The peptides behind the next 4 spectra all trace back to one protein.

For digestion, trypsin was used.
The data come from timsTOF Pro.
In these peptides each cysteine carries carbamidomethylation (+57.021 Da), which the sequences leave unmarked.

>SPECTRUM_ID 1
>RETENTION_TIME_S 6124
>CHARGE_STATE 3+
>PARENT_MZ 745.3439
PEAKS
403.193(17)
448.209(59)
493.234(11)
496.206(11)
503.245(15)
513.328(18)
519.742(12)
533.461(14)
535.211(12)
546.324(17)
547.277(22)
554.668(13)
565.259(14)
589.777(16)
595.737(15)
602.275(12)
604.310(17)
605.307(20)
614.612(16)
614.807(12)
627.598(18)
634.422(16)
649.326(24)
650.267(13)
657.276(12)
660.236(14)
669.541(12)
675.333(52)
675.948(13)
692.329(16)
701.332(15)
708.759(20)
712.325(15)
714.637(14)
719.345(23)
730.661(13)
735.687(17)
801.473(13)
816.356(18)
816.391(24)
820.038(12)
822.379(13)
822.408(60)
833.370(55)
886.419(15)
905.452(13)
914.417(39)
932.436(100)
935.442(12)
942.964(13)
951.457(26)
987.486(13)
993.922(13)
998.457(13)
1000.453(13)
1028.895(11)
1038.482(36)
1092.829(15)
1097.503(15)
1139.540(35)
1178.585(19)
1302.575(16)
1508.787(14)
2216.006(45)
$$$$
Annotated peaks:
- 448.209: y4
- 547.277: y5 +V
- 675.333: y6 +Q
- 822.408: y7 +F
- 951.457: y8 +E
- 1038.482: y9 +S
- 519.742: y9 2+
- 1139.540: y10 +T
- 1302.575: y11 +Y
- 701.332: y12 2+ +V
- 604.310: b5
- 719.345: b6 +D
- 833.370: b7 +N
- 932.436: b8 +V
- 403.193: y7-NH3 2+
- 692.329: y12-H2O 2+
- 914.417: y16-NH3 2+
- 816.356: b7-NH3
- 589.777: b10-H2O 2+
Ranking:
1. NKFDVDNVYTSEFQVSGER - 0.99

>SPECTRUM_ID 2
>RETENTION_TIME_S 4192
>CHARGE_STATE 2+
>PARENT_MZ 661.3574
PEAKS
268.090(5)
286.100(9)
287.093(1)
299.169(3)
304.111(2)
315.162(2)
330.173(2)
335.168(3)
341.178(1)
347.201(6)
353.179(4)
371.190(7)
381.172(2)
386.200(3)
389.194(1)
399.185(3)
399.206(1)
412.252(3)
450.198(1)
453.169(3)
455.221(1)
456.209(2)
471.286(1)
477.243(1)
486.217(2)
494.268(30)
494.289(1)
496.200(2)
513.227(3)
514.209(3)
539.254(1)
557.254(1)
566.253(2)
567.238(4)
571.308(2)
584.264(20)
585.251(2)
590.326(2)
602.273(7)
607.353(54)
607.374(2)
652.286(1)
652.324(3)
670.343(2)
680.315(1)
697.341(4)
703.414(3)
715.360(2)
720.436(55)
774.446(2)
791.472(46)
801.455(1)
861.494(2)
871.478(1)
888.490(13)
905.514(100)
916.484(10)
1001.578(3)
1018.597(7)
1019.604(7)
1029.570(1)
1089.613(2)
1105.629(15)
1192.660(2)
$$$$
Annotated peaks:
- 347.201: y3 +TAR
- 494.268: y4 +F
- 607.353: y5 +L
- 720.436: y6 +L
- 791.472: y7 +A
- 905.514: y8 +N
- 1018.597: y9 +I
- 1105.629: y10 +S
- 1192.660: y11 +S
- 304.111: b3 +ESS
- 602.273: b6 +INA
- 715.360: b7 +L
- 330.173: y3-NH3
- 477.243: y4-NH3
- 590.326: y5-NH3
- 703.414: y6-NH3
- 774.446: y7-NH3
- 888.490: y8-NH3
- 1001.578: y9-NH3
- 286.100: b3-H2O
- 399.185: b4-H2O
- 513.227: b5-H2O
- 514.209: b5-NH3
- 584.264: b6-H2O
- 585.251: b6-NH3
- 697.341: b7-H2O
- 299.169: int(INA)
- 315.162: int(SIN)
- 386.200: int(SINA)
- 412.252: int(INAL)
- 1019.604: y9 M+1
Ranking:
1. ESSINALLFTAR - 0.99

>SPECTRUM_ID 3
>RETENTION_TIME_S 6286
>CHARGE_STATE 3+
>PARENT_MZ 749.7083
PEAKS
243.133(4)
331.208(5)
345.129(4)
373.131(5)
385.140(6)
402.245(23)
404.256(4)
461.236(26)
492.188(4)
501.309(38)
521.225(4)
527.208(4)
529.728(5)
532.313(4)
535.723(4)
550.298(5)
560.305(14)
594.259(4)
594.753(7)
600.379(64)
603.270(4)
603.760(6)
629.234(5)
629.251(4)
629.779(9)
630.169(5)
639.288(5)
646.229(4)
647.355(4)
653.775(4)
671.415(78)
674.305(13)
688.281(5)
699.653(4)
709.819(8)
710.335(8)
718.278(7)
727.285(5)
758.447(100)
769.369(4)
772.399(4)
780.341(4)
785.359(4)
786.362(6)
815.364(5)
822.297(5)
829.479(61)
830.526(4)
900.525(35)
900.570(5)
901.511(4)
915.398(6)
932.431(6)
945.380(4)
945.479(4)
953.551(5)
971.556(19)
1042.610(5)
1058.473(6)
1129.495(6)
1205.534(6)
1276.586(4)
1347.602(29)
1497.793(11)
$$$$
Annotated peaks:
- 331.208: y3 +VGR
- 402.245: y4 +A
- 501.309: y5 +V
- 600.379: y6 +V
- 671.415: y7 +A
- 758.447: y8 +S
- 829.479: y9 +A
- 900.525: y10 +A
- 971.556: y11 +A
- 1042.610: y12 +A
- 461.236: b4
- 560.305: b5 +V
- 932.431: b8 +NEE
- 1205.534: b11 +GSE
- 1347.602: b13 +AA
- 953.551: y11-H2O
- 786.362: b7-NH3
- 915.398: b8-NH3
- 1058.473: b10-H2O
- 532.313: a5
- 243.133: int(LE)
- 373.131: int(NEE)
Ranking:
1. AFLEVNEEGSEAAAASAVVAVGR - 0.99

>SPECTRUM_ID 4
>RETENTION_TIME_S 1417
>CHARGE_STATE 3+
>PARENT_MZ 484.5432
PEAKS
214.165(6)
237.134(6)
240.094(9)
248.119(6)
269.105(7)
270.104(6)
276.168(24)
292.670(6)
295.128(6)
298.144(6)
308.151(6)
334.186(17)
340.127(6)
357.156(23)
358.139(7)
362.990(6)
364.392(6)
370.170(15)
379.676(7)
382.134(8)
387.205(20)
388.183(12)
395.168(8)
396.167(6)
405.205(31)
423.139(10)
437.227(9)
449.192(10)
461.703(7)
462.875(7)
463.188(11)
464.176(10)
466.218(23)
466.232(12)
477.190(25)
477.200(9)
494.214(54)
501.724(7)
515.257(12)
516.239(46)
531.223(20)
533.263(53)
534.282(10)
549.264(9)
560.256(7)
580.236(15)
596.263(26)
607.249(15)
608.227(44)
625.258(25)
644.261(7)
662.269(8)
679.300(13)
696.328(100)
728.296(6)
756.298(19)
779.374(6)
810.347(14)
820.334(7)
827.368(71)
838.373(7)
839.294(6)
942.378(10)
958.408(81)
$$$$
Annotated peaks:
- 276.168: y2 +TR
- 405.205: y3 +E
- 533.263: y4 +Q
- 696.328: y5 +Y
- 827.368: y6 +M
- 958.408: y7 +M
- 357.156: b3 +CPV
- 494.214: b4 +H
- 625.258: b5 +M
- 756.298: b6 +M
- 387.205: y3-H2O
- 388.183: y3-NH3
- 515.257: y4-H2O
- 516.239: y4-NH3
- 679.300: y5-NH3
- 810.347: y6-NH3
- 607.249: b5-H2O
- 466.218: a4
- 728.296: a6
- 237.134: int(VH)
- 269.105: int(HM)
- 334.186: int(PVH)
- 596.263: int(PVHMM)
Ranking:
1. CPVHMMYQETR - 0.99

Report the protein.
Antithrombin-III (serpinc1, A0A8D0D527, Sander lucioperca).

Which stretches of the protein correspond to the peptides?
NKFDVDNVYTSEFQVSGER (242-260), CPVHMMYQETR (262-272), AFLEVNEEGSEAAAASAVVAVGR (387-409), ESSINALLFTAR (430-441).

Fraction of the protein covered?
65 of 448 residues, which is 15%.